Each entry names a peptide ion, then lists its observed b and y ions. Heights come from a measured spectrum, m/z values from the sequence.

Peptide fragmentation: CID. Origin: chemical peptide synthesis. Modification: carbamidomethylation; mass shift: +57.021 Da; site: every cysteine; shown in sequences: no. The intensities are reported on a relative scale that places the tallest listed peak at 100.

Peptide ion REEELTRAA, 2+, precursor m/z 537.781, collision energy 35
161.092:3 = y2+
266.166:1 = y5++
272.622:1 = b4++
286.151:11 = b2+
317.193:2 = y3+
329.164:1 = b5++
379.688:5 = b6++
415.194:29 = b3+
418.241:8 = y4+
457.738:100 = b7++
459.730:1 = y8++
493.257:15 = b8++
531.325:37 = y5+
544.236:24 = b4+
657.320:32 = b5+
660.367:34 = y6+
758.368:15 = b6+
789.410:20 = y7+
918.453:20 = y8+

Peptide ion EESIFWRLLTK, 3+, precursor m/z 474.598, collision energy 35
147.113:1 = y1+
181.126:1 = y3++
237.668:1 = y4++
248.160:1 = y2+
259.092:1 = b2+
315.719:4 = y5++
346.124:1 = b3+
361.245:1 = y3+
408.758:12 = y6++
474.329:1 = y4+
474.732:1 = b7++
482.292:100 = y7++
531.274:1 = b8++
538.834:4 = y8++
582.350:12 = y9++
606.277:1 = b5+
630.430:1 = y5+
638.340:1 = b10++
646.872:1 = y10++
816.509:1 = y6+
963.577:1 = y7+
1061.542:1 = b8+

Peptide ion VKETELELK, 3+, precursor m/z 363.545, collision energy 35
147.113:14 = y1+
179.110:1 = b3++
195.123:2 = y3++
228.171:5 = b2+
229.634:6 = b4++
251.665:47 = y4++
260.197:45 = y2+
294.155:73 = b5++
316.187:2 = y5++
350.697:22 = b6++
357.213:68 = b3+
366.711:1 = y6++
389.239:51 = y3+
415.219:48 = b7++
431.232:11 = y7++
458.261:45 = b4+
471.761:51 = b8++
495.279:70 = y8++
502.324:100 = y4+
587.304:35 = b5+
631.366:3 = y5+
700.388:4 = b6+
732.414:1 = y6+
829.430:5 = b7+
861.456:1 = y7+

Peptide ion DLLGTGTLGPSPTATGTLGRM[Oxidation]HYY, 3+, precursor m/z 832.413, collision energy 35
229.118:1 = b2+
315.123:1 = y4++
342.202:2 = b3+
345.145:1 = y2+
393.174:1 = y5++
399.224:2 = b4+
478.226:1 = y7++
482.203:3 = y3+
500.271:3 = b5+
557.261:2 = y9++
557.293:2 = b6+
607.785:1 = y10++
629.239:1 = y4+
643.303:3 = y11++
658.341:2 = b7+
693.827:3 = y12++
742.354:9 = y13++
771.425:11 = b8+
785.340:2 = y5+
785.870:2 = y14++
834.396:1 = y15++
842.361:1 = y6+
862.907:100 = y16++
919.449:24 = y17++
925.499:1 = b10+
934.000:1 = b20++
955.445:1 = y7+
969.973:12 = y18++
998.483:27 = y19++
1007.517:1 = b21++
1012.531:9 = b11+
1049.007:6 = y20++
1056.493:1 = y8+
1076.047:1 = b22++
1077.518:23 = y21++
1109.584:1 = b12+
1113.515:1 = y9+
1134.060:3 = y22++
1157.578:2 = b23++
1190.602:1 = y23++
1210.631:1 = b13+
1214.562:1 = y10+
1281.668:1 = b14+
1285.599:1 = y11+
1382.716:1 = b15+
1386.647:1 = y12+
1439.738:1 = b16+
1483.700:1 = y13+
1540.785:1 = b17+
1570.732:1 = y14+
1724.806:1 = y16+

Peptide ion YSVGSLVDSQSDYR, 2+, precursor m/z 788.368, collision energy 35
251.103:1 = b2+
338.182:32 = y2+
350.171:1 = b3+
407.193:3 = b4+
435.683:1 = y7++
453.209:6 = y3+
485.217:1 = y8++
494.225:2 = b5+
540.241:19 = y4+
585.275:2 = y10++
607.309:9 = b6+
613.786:2 = y11++
663.320:38 = y12++
668.300:14 = y5+
706.377:15 = b7+
706.836:15 = y13++
755.332:34 = y6+
821.404:13 = b8+
870.359:100 = y7+
908.436:3 = b9+
969.427:82 = y8+
1036.495:9 = b10+
1082.511:33 = y9+
1123.527:4 = b11+
1169.543:16 = y10+
1226.565:36 = y11+
1238.554:21 = b12+
1325.633:3 = y12+
1401.617:3 = b13+
1412.665:1 = y13+

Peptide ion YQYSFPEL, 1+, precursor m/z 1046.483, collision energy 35
292.129:2 = b2+
358.197:28 = y3+
455.193:8 = b3+
505.266:17 = y4+
542.225:2 = b4+
592.298:7 = y5+
689.293:100 = b5+
755.361:19 = y6+
786.346:2 = b6+
883.420:1 = y7+
915.388:12 = b7+